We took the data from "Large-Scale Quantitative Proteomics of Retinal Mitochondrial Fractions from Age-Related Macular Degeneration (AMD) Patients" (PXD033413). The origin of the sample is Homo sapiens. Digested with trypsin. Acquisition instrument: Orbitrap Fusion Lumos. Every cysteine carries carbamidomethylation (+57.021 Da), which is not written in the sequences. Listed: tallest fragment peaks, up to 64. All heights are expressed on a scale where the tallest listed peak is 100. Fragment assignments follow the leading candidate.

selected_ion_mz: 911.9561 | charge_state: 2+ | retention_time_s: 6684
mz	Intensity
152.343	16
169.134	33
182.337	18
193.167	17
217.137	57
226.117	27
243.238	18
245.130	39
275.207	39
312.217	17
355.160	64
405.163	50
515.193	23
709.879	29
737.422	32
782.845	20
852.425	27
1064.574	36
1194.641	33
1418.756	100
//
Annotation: y2 +KK (275.21), y6 (737.42), y12 (1418.76), y12(2+) (709.88), b2 +LM (245.13), b3 +C (405.16), a2 (217.14), internal PQ (226.12), internal PQE (355.16), internal CPQE (515.19)
Best match: LMCPQEIVDYIADKK
Conf.: 90%
Not ruled out: nothing close
Theoretical neutral mass: 1821.9005 Da | Mass error: -1.6 ppm | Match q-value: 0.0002 | Protein match: Acyl carrier protein, mitochondrial (NDUFAB1, O14561) | Residues: 138-152 | Taxon: Homo sapiens | Observed mass: 1821.898 Da | Order taken from the database: L1-M2, P4-D9, Y10-D13